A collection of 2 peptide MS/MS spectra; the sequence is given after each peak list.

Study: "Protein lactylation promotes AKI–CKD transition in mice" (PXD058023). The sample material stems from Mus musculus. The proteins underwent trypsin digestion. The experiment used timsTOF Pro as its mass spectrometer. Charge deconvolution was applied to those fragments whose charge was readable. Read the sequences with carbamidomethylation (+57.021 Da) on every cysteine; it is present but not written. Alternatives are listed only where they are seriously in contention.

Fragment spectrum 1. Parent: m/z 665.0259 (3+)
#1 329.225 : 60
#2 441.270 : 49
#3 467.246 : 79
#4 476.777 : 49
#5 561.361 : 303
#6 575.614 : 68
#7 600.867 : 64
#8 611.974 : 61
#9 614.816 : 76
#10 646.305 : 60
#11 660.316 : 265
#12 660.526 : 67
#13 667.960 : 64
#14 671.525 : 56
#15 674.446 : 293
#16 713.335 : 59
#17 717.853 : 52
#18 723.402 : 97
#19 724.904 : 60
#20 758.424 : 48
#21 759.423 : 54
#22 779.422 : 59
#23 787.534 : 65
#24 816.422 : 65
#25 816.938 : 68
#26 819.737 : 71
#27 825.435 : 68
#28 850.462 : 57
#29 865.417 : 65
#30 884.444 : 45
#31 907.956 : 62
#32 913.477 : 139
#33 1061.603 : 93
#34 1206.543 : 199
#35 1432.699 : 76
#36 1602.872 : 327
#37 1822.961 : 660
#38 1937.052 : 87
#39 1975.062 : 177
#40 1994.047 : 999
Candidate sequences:
1) GLGYSAHFVGGCLIITSIK | 90%
Explained intensity: 45%
Fragment assignments:
#1 329.225 : 60 (y3-H2O)
#2 441.270 : 49 (unassigned)
#3 467.246 : 79 (unassigned)
#4 476.777 : 49 (unassigned)
#5 561.361 : 303 (y5)
#6 575.614 : 68 (unassigned)
#7 600.867 : 64 (unassigned)
#8 611.974 : 61 (unassigned)
#9 614.816 : 76 (unassigned)
#10 646.305 : 60 (unassigned)
#11 660.316 : 265 (b13++)
#12 660.526 : 67 (unassigned)
#13 667.960 : 64 (unassigned)
#14 671.525 : 56 (unassigned)
#15 674.446 : 293 (y6)
#16 713.335 : 59 (unassigned)
#17 717.853 : 52 (unassigned)
#18 723.402 : 97 (unassigned)
#19 724.904 : 60 (unassigned)
#20 758.424 : 48 (y14++)
#21 759.423 : 54 (unassigned)
#22 779.422 : 59 (unassigned)
#23 787.534 : 65 (y7)
#24 816.422 : 65 (unassigned)
#25 816.938 : 68 (unassigned)
#26 819.737 : 71 (unassigned)
#27 825.435 : 68 (unassigned)
#28 850.462 : 57 (unassigned)
#29 865.417 : 65 (unassigned)
#30 884.444 : 45 (unassigned)
#31 907.956 : 62 (unassigned)
#32 913.477 : 139 (unassigned)
#33 1061.603 : 93 (y10)
#34 1206.543 : 199 (b12)
#35 1432.699 : 76 (b14)
#36 1602.872 : 327 (y15)
#37 1822.961 : 660 (y17)
#38 1937.052 : 87 (unassigned)
#39 1975.062 : 177 (unassigned)
#40 1994.047 : 999 (unassigned)

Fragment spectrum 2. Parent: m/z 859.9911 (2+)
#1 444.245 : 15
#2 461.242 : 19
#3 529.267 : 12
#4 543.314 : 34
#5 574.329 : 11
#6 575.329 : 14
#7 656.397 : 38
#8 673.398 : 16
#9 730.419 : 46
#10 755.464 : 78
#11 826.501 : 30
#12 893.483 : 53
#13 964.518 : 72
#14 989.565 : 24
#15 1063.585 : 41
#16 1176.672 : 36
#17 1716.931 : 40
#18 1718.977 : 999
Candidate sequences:
1) SKDIVLVAYGVLGTQR | 99%
Explained intensity: 96%
Fragment assignments:
#1 444.245 : 15 (b4)
#2 461.242 : 19 (y4)
#3 529.267 : 12 (unassigned)
#4 543.314 : 34 (b5)
#5 574.329 : 11 (y5)
#6 575.329 : 14 (unassigned)
#7 656.397 : 38 (b6)
#8 673.398 : 16 (y6)
#9 730.419 : 46 (y7)
#10 755.464 : 78 (b7)
#11 826.501 : 30 (b8)
#12 893.483 : 53 (y8)
#13 964.518 : 72 (y9)
#14 989.565 : 24 (b9)
#15 1063.585 : 41 (y10)
#16 1176.672 : 36 (y11)
#17 1716.931 : 40 (unassigned)
#18 1718.977 : 999 (p)